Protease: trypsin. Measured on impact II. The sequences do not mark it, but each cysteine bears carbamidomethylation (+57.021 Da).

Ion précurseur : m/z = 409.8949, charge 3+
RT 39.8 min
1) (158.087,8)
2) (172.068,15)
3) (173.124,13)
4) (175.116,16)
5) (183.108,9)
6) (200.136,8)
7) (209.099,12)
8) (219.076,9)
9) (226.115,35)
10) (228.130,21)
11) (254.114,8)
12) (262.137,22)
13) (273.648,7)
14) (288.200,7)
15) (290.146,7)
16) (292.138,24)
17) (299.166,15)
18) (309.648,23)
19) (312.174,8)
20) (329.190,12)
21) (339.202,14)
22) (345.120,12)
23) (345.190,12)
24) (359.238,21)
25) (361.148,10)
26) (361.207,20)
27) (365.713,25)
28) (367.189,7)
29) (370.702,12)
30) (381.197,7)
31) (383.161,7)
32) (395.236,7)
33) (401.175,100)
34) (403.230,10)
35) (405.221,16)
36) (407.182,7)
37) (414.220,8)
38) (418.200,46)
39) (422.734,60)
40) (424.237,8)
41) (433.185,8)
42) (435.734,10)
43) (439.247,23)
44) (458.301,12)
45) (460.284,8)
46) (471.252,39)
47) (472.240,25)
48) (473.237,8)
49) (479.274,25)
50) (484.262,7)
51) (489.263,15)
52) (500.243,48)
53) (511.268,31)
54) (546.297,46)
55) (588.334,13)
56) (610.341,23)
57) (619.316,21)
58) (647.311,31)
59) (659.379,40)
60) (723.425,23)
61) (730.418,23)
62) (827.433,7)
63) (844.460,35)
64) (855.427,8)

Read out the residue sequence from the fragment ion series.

The precursor appears at m/z 409.8949 with charge 3+; its neutral mass is 1226.663 Da.

y series from the C-terminal end, starting value H2O + H+ (19.018):
y1 175.116: +156.098 = R
y2 290.146: +115.030 = D
y3 418.200: +128.054 = Q
y4 546.297: +128.097 = K
y5 659.379: +113.082 = L/I
y6 730.418: +71.039 = A
y7 844.460: +114.042 = N
MH+ minus the last y ion: 383.21 = a gap that this step does not resolve

From these steps alone: {383.21}NALKQDR. L is written for L/I.

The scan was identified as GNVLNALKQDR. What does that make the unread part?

The gap of 383.21 is GNVL, calculated 383.217.
Its calculated mass is 1226.673 Da, and the precursor gives 1226.663.

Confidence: firm, 99%
Peak annotations: b2 = 172.068; y1 = 175.116; b3-NH3 = 254.114; y4^2 = 273.648; y2 = 290.146; y6^2 = 365.713; b4-NH3 = 367.189; y3-NH3 = 401.175; y7-NH3^2 = 414.220; y3 = 418.200; y7^2 = 422.734; y8^2 = 479.274; y4 = 546.297; y5 = 659.379; y6 = 730.418; y7-NH3 = 827.433; y7 = 844.460